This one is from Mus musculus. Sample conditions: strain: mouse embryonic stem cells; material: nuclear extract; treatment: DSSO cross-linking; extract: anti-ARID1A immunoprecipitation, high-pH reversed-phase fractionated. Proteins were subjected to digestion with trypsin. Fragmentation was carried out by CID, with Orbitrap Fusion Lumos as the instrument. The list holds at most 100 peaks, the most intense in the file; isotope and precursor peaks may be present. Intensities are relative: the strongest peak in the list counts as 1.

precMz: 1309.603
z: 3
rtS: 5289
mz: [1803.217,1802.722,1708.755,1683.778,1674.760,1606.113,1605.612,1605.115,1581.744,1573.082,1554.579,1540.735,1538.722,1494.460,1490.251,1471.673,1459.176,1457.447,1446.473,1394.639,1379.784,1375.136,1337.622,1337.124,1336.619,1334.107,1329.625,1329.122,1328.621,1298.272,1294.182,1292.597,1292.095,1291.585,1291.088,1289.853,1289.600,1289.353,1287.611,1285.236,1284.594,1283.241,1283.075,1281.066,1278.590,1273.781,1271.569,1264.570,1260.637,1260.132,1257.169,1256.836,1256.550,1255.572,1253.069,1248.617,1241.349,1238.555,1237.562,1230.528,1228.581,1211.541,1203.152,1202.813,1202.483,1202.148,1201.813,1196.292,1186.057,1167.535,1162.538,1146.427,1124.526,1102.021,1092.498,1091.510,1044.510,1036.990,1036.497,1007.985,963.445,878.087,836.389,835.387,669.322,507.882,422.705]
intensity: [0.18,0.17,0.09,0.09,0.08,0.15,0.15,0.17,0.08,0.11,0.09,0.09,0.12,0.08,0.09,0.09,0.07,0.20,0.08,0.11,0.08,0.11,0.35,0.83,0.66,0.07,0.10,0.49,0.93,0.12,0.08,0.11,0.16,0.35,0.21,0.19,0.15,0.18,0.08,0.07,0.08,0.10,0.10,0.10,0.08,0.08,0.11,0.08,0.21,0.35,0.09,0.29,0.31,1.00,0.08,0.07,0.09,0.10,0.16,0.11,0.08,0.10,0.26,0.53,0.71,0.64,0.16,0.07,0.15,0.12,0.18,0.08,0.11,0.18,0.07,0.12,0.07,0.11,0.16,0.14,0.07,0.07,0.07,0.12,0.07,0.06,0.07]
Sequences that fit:
- VSAPPGSSAQQNMPPQM[Oxidation]MGGPIQASAEVAQQGTMWQGR (0.65)
- VSAPPGSSAQQNMPPQMM[Oxidation]GGPIQASAEVAQQGTMWQGR (0.15)
- VSAPPGSSAQQNM[Oxidation]PPQMMGGPIQASAEVAQQGTMWQGR (0.05)
These differ only in where the modification sits.
From protein: AT-rich interactive domain-containing protein 1A (Arid1a, A2BH40)
Residues: 1465-1502
Identified fragments (first sequence): 835.387 is y7, 963.445 is y8, 1091.510 is y9, 1162.538 is y10, 1007.985 is y19++, 1036.497 is y20++, 1102.021 is y21++, 1336.619 is y25++, 1459.176 is y27++, 1124.526 is b12, 1255.572 is b13, 1237.562 is b13-H2O, 836.389 is y7 M+1, 1036.990 is y20++ M+1, 1238.555 is b13-H2O M+1, 1337.124 is y25++ M+1, 1337.622 is y25++ M+2